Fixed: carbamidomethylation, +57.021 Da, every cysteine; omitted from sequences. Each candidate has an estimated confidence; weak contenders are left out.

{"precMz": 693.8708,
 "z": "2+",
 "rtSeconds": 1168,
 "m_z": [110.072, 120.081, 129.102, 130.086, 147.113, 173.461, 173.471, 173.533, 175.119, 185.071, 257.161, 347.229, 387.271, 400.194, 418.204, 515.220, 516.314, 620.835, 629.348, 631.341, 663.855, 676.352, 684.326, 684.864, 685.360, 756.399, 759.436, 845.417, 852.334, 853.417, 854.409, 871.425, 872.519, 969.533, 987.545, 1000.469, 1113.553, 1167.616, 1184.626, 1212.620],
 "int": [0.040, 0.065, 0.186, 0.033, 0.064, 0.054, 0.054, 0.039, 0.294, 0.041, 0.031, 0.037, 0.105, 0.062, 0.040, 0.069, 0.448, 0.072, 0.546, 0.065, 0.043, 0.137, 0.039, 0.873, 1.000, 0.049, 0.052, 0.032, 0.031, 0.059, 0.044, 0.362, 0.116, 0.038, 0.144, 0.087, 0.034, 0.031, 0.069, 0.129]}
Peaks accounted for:
* 175.12 = y1
* 387.27 = y3
* 516.31 = y4
* 631.34 = y5
* 759.44 = y6
* 872.52 = y7
* 987.55 = y8
* 629.35 = y10^2
* 400.19 = b3
* 515.22 = b4
* 756.40 = b6
* 871.43 = b7
* 1000.47 = b8
* 1113.55 = b9
* 1212.62 = b10
* 257.16 = y2-NH3
* 969.53 = y8-H2O
* 620.84 = y10-NH3^2
* 853.42 = b7-H2O
* 1184.63 = a10
* 684.86 = p-H2O^2
* 685.36 = p-NH3^2
Proposed peptide: ENRDLKDEIVR
Estimated confidence: 99%
Mods: none
Formula: C57H99N19O21
Theoretical neutral mass: 1385.7263 Da
Error: +0.5 ppm
Explained intensity: 82%
Bond coverage: 9 of 10
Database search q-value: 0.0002
Protein: Desmoplakin (DSP, P15924)
Location: 1245-1255

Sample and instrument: The biological source of the sample is Homo sapiens. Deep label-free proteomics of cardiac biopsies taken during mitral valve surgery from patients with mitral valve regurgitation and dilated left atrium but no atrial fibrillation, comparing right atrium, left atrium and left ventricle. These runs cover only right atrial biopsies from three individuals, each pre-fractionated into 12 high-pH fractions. Sample conditions: material: right atrium biopsy; clinical group: mitral valve regurgitation; fraction: 1. The protease used was trypsin. The peptide ions were fragmented by HCD; the mass spectrometer was Q Exactive.